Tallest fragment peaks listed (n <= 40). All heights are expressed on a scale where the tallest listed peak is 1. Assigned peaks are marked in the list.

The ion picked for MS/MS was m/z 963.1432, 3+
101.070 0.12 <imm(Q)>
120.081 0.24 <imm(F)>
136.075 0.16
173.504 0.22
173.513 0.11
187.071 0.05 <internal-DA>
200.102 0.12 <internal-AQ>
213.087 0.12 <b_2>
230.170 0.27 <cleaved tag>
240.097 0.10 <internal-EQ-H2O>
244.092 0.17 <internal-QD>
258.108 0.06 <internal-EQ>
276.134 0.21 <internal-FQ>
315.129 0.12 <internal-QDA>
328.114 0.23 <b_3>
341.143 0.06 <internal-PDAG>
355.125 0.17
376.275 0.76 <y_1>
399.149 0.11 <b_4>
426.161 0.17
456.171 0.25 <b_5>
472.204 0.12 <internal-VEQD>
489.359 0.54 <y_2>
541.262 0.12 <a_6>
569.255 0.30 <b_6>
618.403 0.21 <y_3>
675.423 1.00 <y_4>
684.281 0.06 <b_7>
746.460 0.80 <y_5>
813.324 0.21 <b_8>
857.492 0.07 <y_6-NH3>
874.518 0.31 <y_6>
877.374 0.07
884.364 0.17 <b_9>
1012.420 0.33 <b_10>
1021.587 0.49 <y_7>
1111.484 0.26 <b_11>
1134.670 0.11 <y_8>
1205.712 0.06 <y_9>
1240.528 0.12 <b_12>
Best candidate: DPDAGIDEAQVEQDAQALFQAGELK[TMT6plex]
Conf.: very strong
Molecular formula: C121[13C]4H196N31[15N]O46
Calculated monoisotopic mass: 2886.4086 Da
Bond coverage: 20 of 24
Protein: Annexin A5 (ANXA5, P08758)
Residues: 162-186
Species: Homo sapiens
Precursor neutral mass: 2886.408 Da
Residues the ladder does not order: D1-P2, Q13-Q16

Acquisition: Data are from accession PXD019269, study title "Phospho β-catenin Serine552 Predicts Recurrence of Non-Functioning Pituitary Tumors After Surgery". Material from Homo sapiens was analysed. The sample was digested using trypsin. Peptides were fragmented with HCD and the spectra were recorded on LTQ Orbitrap.